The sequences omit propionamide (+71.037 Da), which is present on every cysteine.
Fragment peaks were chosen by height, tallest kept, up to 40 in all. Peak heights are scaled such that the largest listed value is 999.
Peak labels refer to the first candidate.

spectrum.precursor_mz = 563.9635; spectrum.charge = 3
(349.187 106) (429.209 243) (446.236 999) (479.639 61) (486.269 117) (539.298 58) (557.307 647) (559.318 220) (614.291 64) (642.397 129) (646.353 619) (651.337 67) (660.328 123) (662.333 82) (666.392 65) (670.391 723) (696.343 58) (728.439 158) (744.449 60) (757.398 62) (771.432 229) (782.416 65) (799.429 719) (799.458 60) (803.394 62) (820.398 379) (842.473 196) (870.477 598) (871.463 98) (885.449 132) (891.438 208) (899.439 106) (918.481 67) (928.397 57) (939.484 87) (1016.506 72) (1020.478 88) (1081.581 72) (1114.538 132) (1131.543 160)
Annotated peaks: 349.19 -> y3, 429.21 -> y4-17, 446.24 -> y4, 486.27 -> b4, 539.30 -> b5-18, 557.31 -> b5, 559.32 -> y5, 642.40 -> a6, 646.35 -> y6, 662.33 -> b12-18(2+), 670.39 -> b6, 771.43 -> a7, 782.42 -> b7-17, 799.43 -> b7, 820.40 -> y7, 842.47 -> a8, 870.48 -> b8, 891.44 -> y8, 1020.48 -> y9, 1114.54 -> b10-17, 1131.54 -> b10
Peptide matches:
- RVETALEACSLPSSR [99%]
Modified residues: only the fixed ones | Theoretical neutral mass: 1688.8516 Da | Mass error: +10.1 ppm | Intensity explained: 81% | Backbone bonds with an ion: 9 of 14

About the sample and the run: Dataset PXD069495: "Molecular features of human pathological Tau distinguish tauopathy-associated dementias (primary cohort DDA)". The sample material stems from Homo sapiens. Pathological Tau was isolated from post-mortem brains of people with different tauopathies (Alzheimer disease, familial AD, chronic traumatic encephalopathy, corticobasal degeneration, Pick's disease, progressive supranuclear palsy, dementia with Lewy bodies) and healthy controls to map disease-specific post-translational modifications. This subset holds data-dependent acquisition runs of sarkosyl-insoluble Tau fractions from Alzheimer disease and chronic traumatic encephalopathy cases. The sample: material: cerebral cortex; clinical group: Alzheimer disease; extract: sarkosyl-insoluble fraction. Enzyme used for proteolysis: trypsin. What were the spectra measured on? timsTOF Pro.